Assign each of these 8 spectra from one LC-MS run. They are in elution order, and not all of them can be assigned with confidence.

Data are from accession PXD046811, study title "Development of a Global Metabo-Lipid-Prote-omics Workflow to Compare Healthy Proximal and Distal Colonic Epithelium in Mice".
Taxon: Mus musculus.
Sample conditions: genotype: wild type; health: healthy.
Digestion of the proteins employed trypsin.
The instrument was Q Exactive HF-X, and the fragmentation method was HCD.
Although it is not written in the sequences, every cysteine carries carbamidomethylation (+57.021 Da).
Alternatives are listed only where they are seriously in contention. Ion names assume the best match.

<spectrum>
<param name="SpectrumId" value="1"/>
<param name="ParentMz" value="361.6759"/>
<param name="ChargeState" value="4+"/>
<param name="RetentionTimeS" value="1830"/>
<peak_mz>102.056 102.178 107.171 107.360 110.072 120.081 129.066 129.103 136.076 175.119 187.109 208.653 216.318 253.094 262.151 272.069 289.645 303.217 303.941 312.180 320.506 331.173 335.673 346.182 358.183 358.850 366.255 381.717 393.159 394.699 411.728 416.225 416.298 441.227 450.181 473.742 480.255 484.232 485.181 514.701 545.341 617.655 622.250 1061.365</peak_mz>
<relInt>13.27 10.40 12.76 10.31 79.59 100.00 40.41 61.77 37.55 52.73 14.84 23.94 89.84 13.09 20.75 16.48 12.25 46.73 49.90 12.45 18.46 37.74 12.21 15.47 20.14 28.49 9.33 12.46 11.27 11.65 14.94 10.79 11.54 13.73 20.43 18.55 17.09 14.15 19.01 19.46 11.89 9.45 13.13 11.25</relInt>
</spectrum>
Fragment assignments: 175.12 is y1 +R, 303.22 is y2 +K, 416.30 is y3 +I, 208.65 is y3++, 545.34 is y4 +E, 411.73 is y6++ +YN, 480.26 is y7++ +H, 320.51 is y7+++, 485.18 is b4, 622.25 is b5 +H, 393.16 is b6++ +Y, 450.18 is b7++ +N, 514.70 is b8++ +E, 272.07 is b2-NH3, 102.06 is immonium E, 110.07 is immonium H, 136.08 is immonium Y
Peptide candidates:
1. QCVD(-18.01)HYNEIKR | very likely
Elemental formula: C61H94N20O19S | Calculated monoisotopic mass: 1442.6725 Da | Backbone bonds with an ion: 7 of 10 | Precursor neutral mass: 1442.674 Da

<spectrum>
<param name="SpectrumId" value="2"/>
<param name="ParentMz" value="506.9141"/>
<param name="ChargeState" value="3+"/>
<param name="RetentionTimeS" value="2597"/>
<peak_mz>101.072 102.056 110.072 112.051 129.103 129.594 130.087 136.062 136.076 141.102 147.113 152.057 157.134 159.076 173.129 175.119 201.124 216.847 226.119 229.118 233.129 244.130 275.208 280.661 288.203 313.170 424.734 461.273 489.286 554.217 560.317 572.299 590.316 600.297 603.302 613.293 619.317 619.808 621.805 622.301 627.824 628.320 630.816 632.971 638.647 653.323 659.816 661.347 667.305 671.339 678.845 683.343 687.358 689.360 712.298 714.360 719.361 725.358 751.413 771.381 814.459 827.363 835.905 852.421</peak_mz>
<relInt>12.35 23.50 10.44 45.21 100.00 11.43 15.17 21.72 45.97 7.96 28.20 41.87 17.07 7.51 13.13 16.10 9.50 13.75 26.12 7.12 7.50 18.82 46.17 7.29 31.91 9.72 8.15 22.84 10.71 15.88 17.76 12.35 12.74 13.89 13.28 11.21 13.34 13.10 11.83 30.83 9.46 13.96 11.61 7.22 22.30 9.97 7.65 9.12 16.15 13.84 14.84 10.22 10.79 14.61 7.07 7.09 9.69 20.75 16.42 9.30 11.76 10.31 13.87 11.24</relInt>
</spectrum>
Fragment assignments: 175.12 is y1 +R, 489.29 is y4 +GEK, 560.32 is y5 +A, 280.66 is y5++, 689.36 is y6 +E, 852.42 is y7 +Y, 554.22 is b5, 667.31 is b6 +L, 671.34 is y6-H2O, 603.30 is y10-NH3++, 101.07 is a1, 102.06 is immonium E, 136.08 is immonium Y
Peptide candidates:
1. QD(-18.01)AQELYEAGEKR | long shot
2. QDAQE(-18.01)LYEAGEKR | long shot
The doubt is over which residue is modified.
Precursor neutral mass: 1517.720 Da

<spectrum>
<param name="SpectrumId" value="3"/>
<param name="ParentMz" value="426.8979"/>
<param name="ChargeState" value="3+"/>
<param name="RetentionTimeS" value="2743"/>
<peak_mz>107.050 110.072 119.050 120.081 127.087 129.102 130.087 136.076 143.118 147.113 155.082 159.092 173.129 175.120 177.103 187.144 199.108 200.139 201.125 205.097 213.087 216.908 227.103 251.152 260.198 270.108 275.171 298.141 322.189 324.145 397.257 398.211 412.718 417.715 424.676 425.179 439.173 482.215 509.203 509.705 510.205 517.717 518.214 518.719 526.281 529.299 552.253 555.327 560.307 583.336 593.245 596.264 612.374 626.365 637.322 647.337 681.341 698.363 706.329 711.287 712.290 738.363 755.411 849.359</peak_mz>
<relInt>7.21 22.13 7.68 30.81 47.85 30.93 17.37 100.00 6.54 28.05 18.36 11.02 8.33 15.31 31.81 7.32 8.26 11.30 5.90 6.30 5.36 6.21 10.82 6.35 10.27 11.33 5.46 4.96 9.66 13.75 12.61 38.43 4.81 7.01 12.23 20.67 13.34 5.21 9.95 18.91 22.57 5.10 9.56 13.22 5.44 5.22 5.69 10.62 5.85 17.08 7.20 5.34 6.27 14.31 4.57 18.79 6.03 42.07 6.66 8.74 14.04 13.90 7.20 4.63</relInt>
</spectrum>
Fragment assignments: 147.11 is y1 +K, 529.30 is y5, 412.72 is y8++ +SHA, 526.28 is y11++ +GGI, 129.10 is y1-H2O, 130.09 is y1-NH3, 200.14 is a2, 110.07 is immonium H
Peptide candidates:
1. NLGGISHAPN(+0.98)AVK | likely
Precursor neutral mass: 1277.672 Da

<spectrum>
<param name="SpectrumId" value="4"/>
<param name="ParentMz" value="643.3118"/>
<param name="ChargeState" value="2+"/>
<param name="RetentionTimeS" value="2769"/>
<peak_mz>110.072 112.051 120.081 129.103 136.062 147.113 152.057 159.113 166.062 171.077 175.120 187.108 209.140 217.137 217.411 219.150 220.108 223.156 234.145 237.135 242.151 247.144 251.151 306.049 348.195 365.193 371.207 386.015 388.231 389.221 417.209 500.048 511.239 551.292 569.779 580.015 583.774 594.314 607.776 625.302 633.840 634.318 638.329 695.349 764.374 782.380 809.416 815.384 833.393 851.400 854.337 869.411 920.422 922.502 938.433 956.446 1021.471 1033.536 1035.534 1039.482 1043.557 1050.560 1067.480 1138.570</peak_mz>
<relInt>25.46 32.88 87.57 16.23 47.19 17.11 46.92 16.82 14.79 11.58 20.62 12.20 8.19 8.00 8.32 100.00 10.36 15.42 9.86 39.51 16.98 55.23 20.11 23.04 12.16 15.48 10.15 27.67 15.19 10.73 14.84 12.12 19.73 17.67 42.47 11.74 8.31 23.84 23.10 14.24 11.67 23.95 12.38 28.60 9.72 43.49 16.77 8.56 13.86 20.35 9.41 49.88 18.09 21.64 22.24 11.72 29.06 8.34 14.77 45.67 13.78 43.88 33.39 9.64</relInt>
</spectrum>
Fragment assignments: 175.12 is y1 +R, 388.23 is y4 +GGV, 551.29 is y5 +Y, 638.33 is y6 +S, 695.35 is y7 +G, 782.38 is y8 +S, 869.41 is y9 +S, 938.43 is y10 +S(-18.01), 1039.48 is y11 +T, 569.78 is y12++ +V, 247.14 is b2 +FV, 348.20 is b3 +T, 417.21 is b4 +S(-18.01), 371.21 is y4-NH3, 764.37 is y8-H2O, 851.40 is y9-H2O, 920.42 is y10-H2O, 1021.47 is y11-H2O, 511.24 is y11-H2O++, 219.15 is a2, 389.22 is a4, 171.08 is int(TS(-18.01)), 120.08 is immonium F
Peptide candidates:
1. FVTS(-18.01)SSGSYGGVR | toss-up
2. FVTSS(-18.01)SGSYGGVR | long shot
The doubt is over which residue is modified.
Precursor neutral mass: 1284.609 Da

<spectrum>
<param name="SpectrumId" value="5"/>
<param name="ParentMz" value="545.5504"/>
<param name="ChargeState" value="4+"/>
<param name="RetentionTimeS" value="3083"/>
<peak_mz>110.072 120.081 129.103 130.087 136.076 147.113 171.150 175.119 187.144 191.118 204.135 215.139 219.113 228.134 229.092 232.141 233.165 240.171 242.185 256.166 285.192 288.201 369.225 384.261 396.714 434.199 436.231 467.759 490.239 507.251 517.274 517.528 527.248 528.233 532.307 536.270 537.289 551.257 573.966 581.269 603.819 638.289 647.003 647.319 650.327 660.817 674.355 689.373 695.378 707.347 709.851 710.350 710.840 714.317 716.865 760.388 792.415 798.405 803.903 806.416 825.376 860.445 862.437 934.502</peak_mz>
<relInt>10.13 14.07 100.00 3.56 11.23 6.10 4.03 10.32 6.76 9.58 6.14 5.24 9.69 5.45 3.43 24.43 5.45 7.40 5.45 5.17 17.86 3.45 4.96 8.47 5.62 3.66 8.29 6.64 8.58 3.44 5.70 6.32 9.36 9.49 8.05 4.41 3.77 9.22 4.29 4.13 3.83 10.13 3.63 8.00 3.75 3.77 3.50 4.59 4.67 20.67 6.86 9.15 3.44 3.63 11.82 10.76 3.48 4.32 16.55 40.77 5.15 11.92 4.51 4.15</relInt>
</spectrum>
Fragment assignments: 147.11 is y1 +K, 204.14 is y2 +G, 603.82 is y11++, 716.87 is y13++ +PE, 760.39 is y14++ +S, 803.90 is y15++ +S, 536.27 is y15+++, 860.45 is y16++ +L, 573.97 is y16+++, 689.37 is y19+++ +KAF, 517.27 is y19++++, 242.19 is b2 +IK, 129.10 is y1-H2O, 130.09 is y1-NH3, 110.07 is immonium H, 120.08 is immonium F, 517.53 is y19++++ 13C
Peptide candidates:
1. IKAFLSSPEHVNRPINGN(+0.98)GK | toss-up
2. IKAFLSSPEHVNRPIN(+0.98)GNGK | toss-up
3. IKAFLSSPEHVN(+0.98)RPINGNGK | long shot
The doubt is over which residue is modified.
Precursor neutral mass: 2178.172 Da

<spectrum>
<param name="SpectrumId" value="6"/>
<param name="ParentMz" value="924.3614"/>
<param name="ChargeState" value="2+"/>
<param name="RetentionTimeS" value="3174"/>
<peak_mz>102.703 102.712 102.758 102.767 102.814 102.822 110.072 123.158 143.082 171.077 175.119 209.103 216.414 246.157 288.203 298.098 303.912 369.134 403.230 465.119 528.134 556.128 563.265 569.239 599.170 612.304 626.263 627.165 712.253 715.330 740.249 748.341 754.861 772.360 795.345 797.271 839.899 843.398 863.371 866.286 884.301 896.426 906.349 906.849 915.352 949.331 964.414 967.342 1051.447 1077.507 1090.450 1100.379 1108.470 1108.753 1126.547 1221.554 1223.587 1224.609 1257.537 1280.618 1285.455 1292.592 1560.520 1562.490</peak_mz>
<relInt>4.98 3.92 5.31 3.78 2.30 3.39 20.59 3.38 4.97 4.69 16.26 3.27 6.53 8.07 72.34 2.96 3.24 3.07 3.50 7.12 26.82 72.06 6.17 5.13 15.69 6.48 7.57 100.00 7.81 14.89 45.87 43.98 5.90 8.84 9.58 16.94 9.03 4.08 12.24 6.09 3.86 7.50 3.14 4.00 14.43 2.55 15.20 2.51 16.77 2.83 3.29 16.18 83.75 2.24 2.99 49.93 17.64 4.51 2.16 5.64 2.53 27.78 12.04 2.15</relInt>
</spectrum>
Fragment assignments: none made
Peptide candidates: no confident match
Precursor neutral mass: 1846.708 Da

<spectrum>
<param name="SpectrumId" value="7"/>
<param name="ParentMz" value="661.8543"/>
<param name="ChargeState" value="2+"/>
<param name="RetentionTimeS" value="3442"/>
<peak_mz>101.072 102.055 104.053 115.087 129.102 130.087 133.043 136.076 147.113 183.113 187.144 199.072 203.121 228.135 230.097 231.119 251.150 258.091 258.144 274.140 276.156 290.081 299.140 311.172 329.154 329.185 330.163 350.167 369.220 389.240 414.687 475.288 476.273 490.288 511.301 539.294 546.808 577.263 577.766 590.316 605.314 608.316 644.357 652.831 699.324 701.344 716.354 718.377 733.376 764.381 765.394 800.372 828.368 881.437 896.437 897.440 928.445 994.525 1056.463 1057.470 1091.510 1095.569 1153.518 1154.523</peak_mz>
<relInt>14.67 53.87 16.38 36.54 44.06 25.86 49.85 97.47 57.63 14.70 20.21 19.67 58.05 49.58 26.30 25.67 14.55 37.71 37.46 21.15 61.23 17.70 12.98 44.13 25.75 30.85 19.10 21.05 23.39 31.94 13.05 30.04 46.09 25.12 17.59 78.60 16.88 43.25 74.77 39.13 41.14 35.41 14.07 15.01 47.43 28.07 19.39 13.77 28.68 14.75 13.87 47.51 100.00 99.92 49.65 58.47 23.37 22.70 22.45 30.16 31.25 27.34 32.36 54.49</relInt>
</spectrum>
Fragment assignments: 147.11 is y1 +K, 475.29 is y4 +NLT, 590.32 is y5 +N(+0.98), 718.38 is y6 +Q, 881.44 is y7 +Y, 994.53 is y8 +I, 1095.57 is y9 +T, 605.31 is y10++ +N, 228.14 is b2 +LN, 329.19 is b3 +T, 129.10 is y1-H2O, 130.09 is y1-NH3, 701.34 is y6-NH3, 311.17 is b3-H2O, 101.07 is immonium Q, 136.08 is immonium Y
Peptide candidates:
1. LNTIYQN(+0.98)NLTK | likely
2. LNTIYQNN(+0.98)LTK | long shot
The doubt is over which residue is modified.
Precursor neutral mass: 1321.694 Da

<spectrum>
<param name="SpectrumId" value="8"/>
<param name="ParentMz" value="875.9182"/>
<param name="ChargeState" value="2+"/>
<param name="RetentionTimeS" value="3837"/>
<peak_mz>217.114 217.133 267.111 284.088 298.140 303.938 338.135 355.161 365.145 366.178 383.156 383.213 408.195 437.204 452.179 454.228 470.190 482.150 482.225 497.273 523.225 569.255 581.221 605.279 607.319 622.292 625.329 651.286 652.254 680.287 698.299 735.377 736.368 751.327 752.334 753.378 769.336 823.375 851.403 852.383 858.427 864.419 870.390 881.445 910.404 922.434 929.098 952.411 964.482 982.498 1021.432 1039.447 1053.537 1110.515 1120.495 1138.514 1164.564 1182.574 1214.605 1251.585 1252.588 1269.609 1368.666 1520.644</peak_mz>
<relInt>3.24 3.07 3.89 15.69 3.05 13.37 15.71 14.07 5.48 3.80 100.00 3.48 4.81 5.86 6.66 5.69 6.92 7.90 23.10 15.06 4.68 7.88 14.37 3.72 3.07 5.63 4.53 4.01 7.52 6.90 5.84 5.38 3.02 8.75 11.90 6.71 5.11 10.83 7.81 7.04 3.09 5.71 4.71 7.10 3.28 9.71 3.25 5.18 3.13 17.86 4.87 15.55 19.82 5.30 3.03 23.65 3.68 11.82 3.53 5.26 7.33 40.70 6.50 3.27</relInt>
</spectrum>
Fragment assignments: 497.27 is y4, 625.33 is y5 +Q, 881.45 is y7 +QQ, 982.50 is y8 +T, 1053.54 is y9 +A, 1182.57 is y10 +E, 1269.61 is y11 +S, 1368.67 is y12 +V, 284.09 is b3 +D(-18.01)GE, 383.16 is b4 +V, 482.23 is b5 +V, 569.26 is b6 +S, 698.30 is b7 +E, 769.34 is b8 +A, 870.39 is b9 +T, 1520.64 is b14, 607.32 is y5-H2O, 735.38 is y6-H2O, 736.37 is y6-NH3, 864.42 is y7-NH3, 964.48 is y8-H2O, 1164.56 is y10-H2O, 1251.59 is y11-H2O, 1252.59 is y11-NH3, 365.15 is b4-H2O, 680.29 is b7-H2O, 751.33 is b8-H2O, 852.38 is b9-H2O, 355.16 is a4, 454.23 is a5, 267.11 is int(HE), 366.18 is int(HEV), 523.23 is int(QQHE)
Peptide candidates:
1. D(-18.01)GEVVSEATQQQHEVL | toss-up
2. DGE(-18.01)VVSEATQQQHEVL | long shot
The doubt is over which residue is modified.
Precursor neutral mass: 1749.822 Da